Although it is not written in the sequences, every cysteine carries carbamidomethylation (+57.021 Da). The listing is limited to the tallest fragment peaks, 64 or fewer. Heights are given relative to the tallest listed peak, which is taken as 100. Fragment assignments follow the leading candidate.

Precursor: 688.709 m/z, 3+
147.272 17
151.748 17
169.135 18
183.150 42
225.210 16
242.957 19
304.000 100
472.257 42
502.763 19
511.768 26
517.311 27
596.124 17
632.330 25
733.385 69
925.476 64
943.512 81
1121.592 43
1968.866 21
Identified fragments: y5 (517.311) | y6 +D (632.330) | y7 +T (733.385) | y9 +PI (943.512) | y9++ (472.257) | b8 (925.476) | b9++ +P (511.768) | b10 +V (1121.592) | b9-H2O++ (502.763)
Proposed peptide: FTVHPETLPVPITDASLAR
Assignment confidence: 90%
Molecular formula: C94H150N24O28
Monoisotopic mass: 2063.1051 Da
Intensity explained: 60%
Bond coverage: 6 of 18
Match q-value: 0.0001
Source protein: Uncharacterized protein si:dkey-273o13.3 isoform X1 (si:dkey-273o13.3, A0AC58JMM3)

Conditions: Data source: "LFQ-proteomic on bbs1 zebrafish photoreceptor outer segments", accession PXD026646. The sample material stems from Danio rerio. Conditions of this sample: material: photoreceptor outer segments (retina); genotype: bbs1 knockout; time: adult, 5 months; extract: sucrose gradient enriched outer segments. Cleaved with trypsin. Instrument: Q Exactive HF (fragmentation by HCD).